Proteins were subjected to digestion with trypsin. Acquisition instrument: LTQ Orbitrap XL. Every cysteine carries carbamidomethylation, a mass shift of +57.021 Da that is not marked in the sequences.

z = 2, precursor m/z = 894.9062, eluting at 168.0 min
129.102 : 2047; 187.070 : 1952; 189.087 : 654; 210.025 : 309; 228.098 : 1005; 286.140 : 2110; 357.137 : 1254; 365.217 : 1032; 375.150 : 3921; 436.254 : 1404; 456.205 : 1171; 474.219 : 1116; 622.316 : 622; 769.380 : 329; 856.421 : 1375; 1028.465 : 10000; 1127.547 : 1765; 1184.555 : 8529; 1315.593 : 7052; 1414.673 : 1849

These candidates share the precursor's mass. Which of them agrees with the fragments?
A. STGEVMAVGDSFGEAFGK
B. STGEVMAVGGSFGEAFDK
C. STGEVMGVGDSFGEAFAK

The peptide is STGEVMGVGDSFGEAFAK (C). Matched ions (b and y): 6 for A, 6 for B and 13 for C.

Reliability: 0.99
Peak labels: 129.10 -> y1-H2O | 187.07 -> int(GE) | 189.09 -> b2 | 228.10 -> b3-H2O | 286.14 -> int(GEV) | 357.14 -> b4-H2O | 365.22 -> y3 | 375.15 -> b4 | 436.25 -> y4 | 456.21 -> b5-H2O | 474.22 -> b5 | 622.32 -> y6 | 769.38 -> y7 | 856.42 -> y8 | 1028.47 -> y10 | 1127.55 -> y11 | 1184.56 -> y12 | 1315.59 -> y13 | 1414.67 -> y14